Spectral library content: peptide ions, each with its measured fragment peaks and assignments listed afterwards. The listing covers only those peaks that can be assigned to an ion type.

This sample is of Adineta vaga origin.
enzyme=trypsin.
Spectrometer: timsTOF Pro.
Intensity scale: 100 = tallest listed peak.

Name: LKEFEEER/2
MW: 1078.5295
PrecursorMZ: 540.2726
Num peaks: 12
304.162 5 y2
371.230 9 b3
433.206 7 y3
475.221 4 y7-17(2+)
483.730 13 y7(2+)
534.260 4 KEFE internal
545.216 2 y4-17
562.244 13 y4
709.318 46 y5
820.346 12 y6-18
838.357 100 y6
966.453 11 y7
P(correct): 99%

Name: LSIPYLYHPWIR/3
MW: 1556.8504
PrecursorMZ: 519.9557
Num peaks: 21
233.128 15 PY-28 internal
261.123 16 PY internal
288.202 3 y2
354.701 5 y5(2+)
374.209 20 IPY internal
415.558 6 y9(3+)
457.264 3 y3-17
474.290 3 y3
492.777 13 y7(2+)
554.309 13 y4-17
565.799 4 y8-17(2+)
571.336 100 y4
574.310 13 y8(2+)
622.837 32 y9(2+)
674.335 15 PYLYH internal
691.366 4 y5-17
708.395 67 y5
871.461 52 y6
984.541 35 y7
1147.605 20 y8
1244.680 4 y9
P(correct): 99%

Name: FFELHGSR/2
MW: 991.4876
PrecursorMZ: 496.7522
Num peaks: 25
228.621 2 y4(2+)
249.123 2 FE-28 internal
251.150 3 LH internal
262.153 3 y2
267.150 21 a2
277.116 5 FE internal
285.163 4 y5(2+)
295.144 8 b2
319.174 17 y3
380.193 6 ELH internal
390.206 3 FEL internal
423.220 19 y7(2+)
424.187 11 b3
439.205 10 y4-17
456.232 50 y4
487.746 3 p-18(2+)
527.262 3 FELH internal
552.290 4 y5-17
569.316 57 y5
680.347 15 y6-18
681.338 15 y6-17
698.358 100 y6
827.417 3 y7-18
828.401 5 y7-17
845.427 31 y7
P(correct): 99%